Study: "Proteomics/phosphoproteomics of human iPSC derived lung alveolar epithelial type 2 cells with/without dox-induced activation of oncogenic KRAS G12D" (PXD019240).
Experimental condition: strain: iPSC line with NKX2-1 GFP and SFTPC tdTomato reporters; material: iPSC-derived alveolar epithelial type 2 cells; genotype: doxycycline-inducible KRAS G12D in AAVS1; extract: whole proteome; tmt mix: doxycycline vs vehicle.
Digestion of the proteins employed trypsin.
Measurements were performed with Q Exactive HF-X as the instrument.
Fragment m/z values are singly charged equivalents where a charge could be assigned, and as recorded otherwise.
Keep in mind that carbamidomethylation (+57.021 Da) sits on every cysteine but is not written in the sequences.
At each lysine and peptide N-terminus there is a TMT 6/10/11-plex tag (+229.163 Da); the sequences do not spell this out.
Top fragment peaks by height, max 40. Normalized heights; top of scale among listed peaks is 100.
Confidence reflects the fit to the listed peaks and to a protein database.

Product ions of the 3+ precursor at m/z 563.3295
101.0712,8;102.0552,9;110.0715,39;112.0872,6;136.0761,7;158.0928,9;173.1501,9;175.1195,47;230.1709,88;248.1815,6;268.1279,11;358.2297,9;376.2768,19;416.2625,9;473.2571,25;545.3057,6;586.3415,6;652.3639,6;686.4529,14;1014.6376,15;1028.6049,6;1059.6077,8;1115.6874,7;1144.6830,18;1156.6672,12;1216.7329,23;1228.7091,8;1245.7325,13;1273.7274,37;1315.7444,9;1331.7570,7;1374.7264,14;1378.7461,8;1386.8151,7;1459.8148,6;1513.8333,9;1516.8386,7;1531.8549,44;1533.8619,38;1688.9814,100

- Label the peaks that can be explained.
  101.07 -> Q immonium, 102.06 -> E immonium, 112.09 -> R-17 immonium, 158.09 -> y1-17, 175.12 -> y1, 230.17 -> whole tag, 358.23 -> b1, 416.26 -> y3, 473.26 -> b2, 545.31 -> y4, 586.34 -> b3, 1014.64 -> b5

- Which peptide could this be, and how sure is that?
  QDLAKEEIQR (very strong)

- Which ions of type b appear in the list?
  b1, b2, b3 and b5.

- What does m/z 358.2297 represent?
  The peak at m/z 358.2297 comes from b1, that is, the first residue (Q), charge 1+.